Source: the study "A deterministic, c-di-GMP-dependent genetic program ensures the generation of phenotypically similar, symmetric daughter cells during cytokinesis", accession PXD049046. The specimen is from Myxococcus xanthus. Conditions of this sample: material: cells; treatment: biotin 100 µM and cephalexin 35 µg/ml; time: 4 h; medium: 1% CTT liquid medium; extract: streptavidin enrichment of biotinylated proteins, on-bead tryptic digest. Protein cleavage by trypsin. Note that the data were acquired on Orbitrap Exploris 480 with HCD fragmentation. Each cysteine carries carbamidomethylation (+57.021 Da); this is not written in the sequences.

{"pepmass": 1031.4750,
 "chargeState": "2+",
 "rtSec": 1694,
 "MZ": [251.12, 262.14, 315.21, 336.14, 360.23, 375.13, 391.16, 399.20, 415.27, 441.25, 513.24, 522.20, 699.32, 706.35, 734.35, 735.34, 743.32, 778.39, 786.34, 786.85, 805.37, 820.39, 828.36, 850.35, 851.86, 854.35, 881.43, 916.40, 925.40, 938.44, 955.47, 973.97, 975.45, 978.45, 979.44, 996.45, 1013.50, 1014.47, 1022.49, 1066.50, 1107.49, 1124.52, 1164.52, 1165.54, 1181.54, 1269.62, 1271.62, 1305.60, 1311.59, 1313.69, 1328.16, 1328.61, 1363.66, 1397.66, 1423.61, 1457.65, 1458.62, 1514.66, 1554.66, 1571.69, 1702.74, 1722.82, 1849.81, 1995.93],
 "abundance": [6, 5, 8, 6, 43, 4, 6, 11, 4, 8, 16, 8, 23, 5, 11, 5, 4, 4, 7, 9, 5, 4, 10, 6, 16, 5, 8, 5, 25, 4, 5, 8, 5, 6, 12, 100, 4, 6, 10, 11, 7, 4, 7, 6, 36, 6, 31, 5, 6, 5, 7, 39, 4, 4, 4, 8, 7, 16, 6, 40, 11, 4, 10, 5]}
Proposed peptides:
#1 LVFMGGEFGQPAEWNHDK (99%)
Mass error: -2.9 ppm
Matched intensity: 73%
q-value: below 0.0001
From protein: 1,4-alpha-glucan branching enzyme GlgB (glgB, Q1D654)
Residues: 574-591
Measured neutral mass: 2060.935 Da
Stretches of unproven order: L1-V2, P11-A12, D17-K18
Peak annotations: {"996.45": "y(8)+", "360.23": "b(3)+", "1571.69": "y(14)+", "1328.61": "y(11)+", "1181.54": "y(10)+", "925.40": "y(16)++", "699.32": "y(5)+", "513.24": "y(4)+", "851.86": "y(15)++", "1514.66": "y(13)+", "979.44": "y(8)-NH3+", "734.35": "b(7)+", "1702.74": "y(15)+", "399.20": "y(3)+", "1066.50": "b(10)+", "828.36": "y(6)+", "1849.81": "y(16)+", "786.85": "y(14)++ iso1", "881.43": "b(8)+", "1457.65": "y(12)+", "786.34": "y(14)++", "1107.49": "y(9)-NH3+", "1164.52": "y(10)-NH3+", "978.45": "y(8)-H2O+", "1554.66": "y(14)-NH3+", "391.16": "internal GGEF", "1311.59": "y(11)-NH3+", "336.14": "internal FMG", "262.14": "y(2)+", "916.40": "y(16)-H2O++", "1363.66": "b(13)+", "375.13": "internal MGGE", "1124.52": "y(9)+", "938.44": "b(9)+"}